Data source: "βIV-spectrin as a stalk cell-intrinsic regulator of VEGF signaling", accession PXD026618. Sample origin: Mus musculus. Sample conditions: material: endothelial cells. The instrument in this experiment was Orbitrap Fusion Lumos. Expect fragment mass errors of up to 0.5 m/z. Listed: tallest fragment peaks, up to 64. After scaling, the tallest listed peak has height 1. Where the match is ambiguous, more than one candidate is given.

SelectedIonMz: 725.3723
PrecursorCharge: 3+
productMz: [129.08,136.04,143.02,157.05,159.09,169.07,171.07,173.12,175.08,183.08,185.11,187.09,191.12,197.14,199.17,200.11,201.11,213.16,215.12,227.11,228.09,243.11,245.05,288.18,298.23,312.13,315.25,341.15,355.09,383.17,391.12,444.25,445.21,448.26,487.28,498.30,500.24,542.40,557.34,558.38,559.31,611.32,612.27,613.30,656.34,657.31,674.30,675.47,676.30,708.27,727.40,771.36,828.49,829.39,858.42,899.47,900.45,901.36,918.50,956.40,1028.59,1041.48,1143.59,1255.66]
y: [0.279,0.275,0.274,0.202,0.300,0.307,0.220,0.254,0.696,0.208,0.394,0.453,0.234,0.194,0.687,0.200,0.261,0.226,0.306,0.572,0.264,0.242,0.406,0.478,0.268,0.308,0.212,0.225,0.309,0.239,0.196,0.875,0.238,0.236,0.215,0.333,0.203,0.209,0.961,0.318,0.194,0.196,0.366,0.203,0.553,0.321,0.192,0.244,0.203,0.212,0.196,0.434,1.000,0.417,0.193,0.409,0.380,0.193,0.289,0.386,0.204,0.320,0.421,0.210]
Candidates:
#1 ILATEGGM(ox)ELDEAGDVIGVLR	99%
PTMs: oxidation on M8 | Calculated mass: 2173.0936 Da | Precursor error: +0.7 ppm | Intensity explained: 45% | Cleavages seen: 13 of 20 | Protein: Nitric oxide synthase 3 (Nos3, P70313) | Location: 1129-1149 | Species: Mus musculus | Order taken from the database: T4-E9, G18-V19
Ion assignments: y1-H2O at 157.05, y1 at 175.08, a2 at 199.17, b2 at 227.11, y2 at 288.18, b3 at 298.23, y4 at 444.25, y4 iso1 at 445.21, a5 at 500.24, y5 at 557.34, y5 iso1 at 558.38, y6 at 656.34, b13^2+ at 674.30, y7 at 771.36, y8 at 828.49, y8 iso1 at 829.39, y9 at 899.47, b9 at 918.50, y10 at 1028.59, y11 at 1143.59